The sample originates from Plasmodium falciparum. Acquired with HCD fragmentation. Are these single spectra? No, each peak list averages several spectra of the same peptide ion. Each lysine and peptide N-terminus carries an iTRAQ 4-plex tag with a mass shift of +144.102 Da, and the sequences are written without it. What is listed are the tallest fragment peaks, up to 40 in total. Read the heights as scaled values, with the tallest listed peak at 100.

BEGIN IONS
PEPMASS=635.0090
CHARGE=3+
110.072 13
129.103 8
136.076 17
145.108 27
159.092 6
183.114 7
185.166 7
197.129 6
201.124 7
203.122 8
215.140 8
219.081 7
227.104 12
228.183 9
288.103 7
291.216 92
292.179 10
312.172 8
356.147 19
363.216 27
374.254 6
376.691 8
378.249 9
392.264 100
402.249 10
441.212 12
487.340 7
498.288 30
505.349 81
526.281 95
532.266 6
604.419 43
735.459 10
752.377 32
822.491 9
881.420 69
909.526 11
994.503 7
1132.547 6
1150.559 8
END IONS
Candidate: AFYPEEISSMVLTK
Confidence: 0.99
Molecular formula: C82[13C]6H139N17[15N]2O25S
Intensity explained: 85%
Bond coverage: 11 of 13
Fragment matches:
136.076  imm. Y
145.108  whole tag
183.114  IS-H2O internal
197.129  LT-H2O internal
201.124  IS internal
215.140  LT internal
219.081  SM internal
227.104  PE internal
291.216  y1
356.147  PEE internal
363.216  b2
374.254  y2-H2O
392.264  y2
487.340  y3-H2O
498.288  a3
505.349  y3
526.281  b3
604.419  y4
735.459  y5
752.377  b5
822.491  y6
881.420  b6
909.526  y7
994.503  b7
1150.559  b9-H2O